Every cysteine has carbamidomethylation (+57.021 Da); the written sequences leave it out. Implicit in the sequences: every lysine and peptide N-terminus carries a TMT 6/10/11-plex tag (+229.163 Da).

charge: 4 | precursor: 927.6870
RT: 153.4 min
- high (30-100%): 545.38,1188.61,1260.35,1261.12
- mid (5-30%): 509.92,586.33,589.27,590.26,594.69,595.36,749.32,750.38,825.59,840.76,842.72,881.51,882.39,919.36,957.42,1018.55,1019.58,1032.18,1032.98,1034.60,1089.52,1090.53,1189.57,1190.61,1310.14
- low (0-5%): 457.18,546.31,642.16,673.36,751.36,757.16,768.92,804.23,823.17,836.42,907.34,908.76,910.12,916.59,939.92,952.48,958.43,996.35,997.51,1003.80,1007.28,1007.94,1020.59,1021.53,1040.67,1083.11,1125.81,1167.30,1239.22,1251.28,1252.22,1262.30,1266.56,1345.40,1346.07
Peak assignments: y5 589.27 | y6 +C 749.32 | y7 +S 836.42 | y8 +C 996.35 | y15 2+ 882.39 | y16 2+ +D 939.92 | y18 2+ +GQ 1032.18 | y19 2+ +T 1083.11 | y22 2+ +PEE 1260.35 | y23 2+ +V 1310.14 | b4 586.33 | b5 +S 673.36 | b7 +MD 919.36 | b8 +V 1018.55 | b8 2+ 509.92 | b9 +A 1089.52 | b9 2+ 545.38 | b10 +V 1188.61 | y5 iso1 590.26 | y6 iso1 750.38 | b9 iso1 1090.53 | b10 iso1 1189.57
Rank 1: VSGISMDVAVPEETGQDPALEVEQ[Deamidated]CSCPPGYR
Certainty: moderate
Lower-ranked matches: VSGISMDVAVPEETGQDPALEVEQCSCPPGYR isolated at M+1 (very low)
Organism: Homo sapiens

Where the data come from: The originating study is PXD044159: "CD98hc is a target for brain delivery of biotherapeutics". In terms of species, the sample is from Homo sapiens. Brain capillaries lysed in DDM buffer, sonicated, reduced/alkylated, TCA-precipitated, LysC/trypsin digested, TMT 10-plex labelled, pooled, high-pH reversed-phase fractionated into 8 fractions; LC-MS2/MS3 on Orbitrap Fusion. The enzyme used for digestion was trypsin. The mass spectrometer used was Orbitrap Fusion, with CID as the fragmentation method. Fragment m/z values are accurate only to about 0.5.